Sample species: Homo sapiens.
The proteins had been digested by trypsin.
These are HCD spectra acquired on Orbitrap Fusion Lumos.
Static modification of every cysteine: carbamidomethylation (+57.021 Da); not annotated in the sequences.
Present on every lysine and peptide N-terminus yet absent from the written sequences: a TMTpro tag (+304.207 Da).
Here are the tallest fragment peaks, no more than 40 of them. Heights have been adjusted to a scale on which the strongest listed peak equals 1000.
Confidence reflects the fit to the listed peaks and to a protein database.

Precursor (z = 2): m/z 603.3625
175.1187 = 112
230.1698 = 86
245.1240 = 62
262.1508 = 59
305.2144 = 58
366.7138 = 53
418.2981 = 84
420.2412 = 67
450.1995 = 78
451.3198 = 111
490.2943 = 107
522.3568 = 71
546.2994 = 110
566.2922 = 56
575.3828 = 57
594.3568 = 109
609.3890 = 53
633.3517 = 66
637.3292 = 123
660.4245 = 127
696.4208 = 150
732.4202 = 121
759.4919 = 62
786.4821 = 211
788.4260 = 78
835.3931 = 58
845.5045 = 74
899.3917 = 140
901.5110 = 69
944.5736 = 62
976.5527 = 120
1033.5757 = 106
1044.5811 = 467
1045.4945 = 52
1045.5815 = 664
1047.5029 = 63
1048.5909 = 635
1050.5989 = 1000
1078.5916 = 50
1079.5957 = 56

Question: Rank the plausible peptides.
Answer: DAAAVLVSR
Estimated confidence: 0.99

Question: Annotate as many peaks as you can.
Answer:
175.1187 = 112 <y1+>
230.1698 = 86 <n/a>
245.1240 = 62 <y2-NH3+>
262.1508 = 59 <y2+>
305.2144 = 58 <tag ion>
366.7138 = 53 <n/a>
418.2981 = 84 <n/a>
420.2412 = 67 <b1+>
450.1995 = 78 <n/a>
451.3198 = 111 <n/a>
490.2943 = 107 <n/a>
522.3568 = 71 <n/a>
546.2994 = 110 <n/a>
566.2922 = 56 <n/a>
575.3828 = 57 <n/a>
594.3568 = 109 <parent-H2O++>
609.3890 = 53 <n/a>
633.3517 = 66 <b4+>
637.3292 = 123 <n/a>
660.4245 = 127 <n/a>
696.4208 = 150 <n/a>
732.4202 = 121 <b5+>
759.4919 = 62 <n/a>
786.4821 = 211 <y8+>
788.4260 = 78 <n/a>
835.3931 = 58 <n/a>
845.5045 = 74 <b6+>
899.3917 = 140 <n/a>
901.5110 = 69 <n/a>
944.5736 = 62 <b7+>
976.5527 = 120 <n/a>
1033.5757 = 106 <n/a>
1044.5811 = 467 <n/a>
1045.4945 = 52 <n/a>
1045.5815 = 664 <n/a>
1047.5029 = 63 <n/a>
1048.5909 = 635 <n/a>
1050.5989 = 1000 <n/a>
1078.5916 = 50 <n/a>
1079.5957 = 56 <n/a>

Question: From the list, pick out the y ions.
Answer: y1, y2 and y8.

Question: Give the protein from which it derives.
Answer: Tubulin-specific chaperone D (TBCD, Q9BTW9), residues 205 to 213.

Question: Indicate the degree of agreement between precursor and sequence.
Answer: Calculated m/z: 603.3623; error: +0.3 ppm.

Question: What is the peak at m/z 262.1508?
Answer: Assignment for m/z 262.1508: y2+, i.e. the last 2 residues (SR), charge 1+.